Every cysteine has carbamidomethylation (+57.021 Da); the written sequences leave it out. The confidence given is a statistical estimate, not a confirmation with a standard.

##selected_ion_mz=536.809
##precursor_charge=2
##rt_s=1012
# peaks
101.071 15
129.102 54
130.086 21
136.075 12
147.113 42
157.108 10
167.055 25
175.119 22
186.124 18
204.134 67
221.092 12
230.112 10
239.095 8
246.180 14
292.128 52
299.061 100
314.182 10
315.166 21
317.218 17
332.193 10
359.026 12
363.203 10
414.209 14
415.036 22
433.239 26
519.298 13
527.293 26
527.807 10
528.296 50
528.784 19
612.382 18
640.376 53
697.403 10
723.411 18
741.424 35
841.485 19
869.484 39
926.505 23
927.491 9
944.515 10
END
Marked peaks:
mz,ion
204.134,y2
129.102,y1-H2O
640.376,b5
528.296,precursor-NH3++
147.113,y1
869.484,b7
741.424,b6
433.239,y4
527.293,b4
926.505,b8
130.086,y1-NH3
315.166,y3-NH3
841.485,a7
186.124,y2-H2O
612.382,a5
723.411,b6-H2O
101.071,Q immonium
414.209,b3
332.193,y3
230.112,int. TQ
527.807,precursor-H2O++
314.182,y3-H2O
Leading candidate: RQELITQGK
Certainty: very strong
Alternatives: none close
Modifications: none
Molecular formula: C45H81N15O15
Bond coverage: 6 of 8

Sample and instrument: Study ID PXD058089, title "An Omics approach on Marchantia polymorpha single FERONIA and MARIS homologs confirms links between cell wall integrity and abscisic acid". The analysed material came from Marchantia polymorpha. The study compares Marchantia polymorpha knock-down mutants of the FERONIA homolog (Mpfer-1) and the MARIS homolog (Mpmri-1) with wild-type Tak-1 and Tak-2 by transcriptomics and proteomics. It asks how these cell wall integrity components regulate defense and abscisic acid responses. Sample details: run type: fraction series; material: thallus with rhizoids; pooled conditions: Tak-1, Tak-2, Mpfer-1, Mpmri-1; extract: strong cation exchange fractionation; fraction: SCX fraction 8. Proteins were cut into peptides with trypsin. Fragmentation: HCD; instrument: Q Exactive Plus.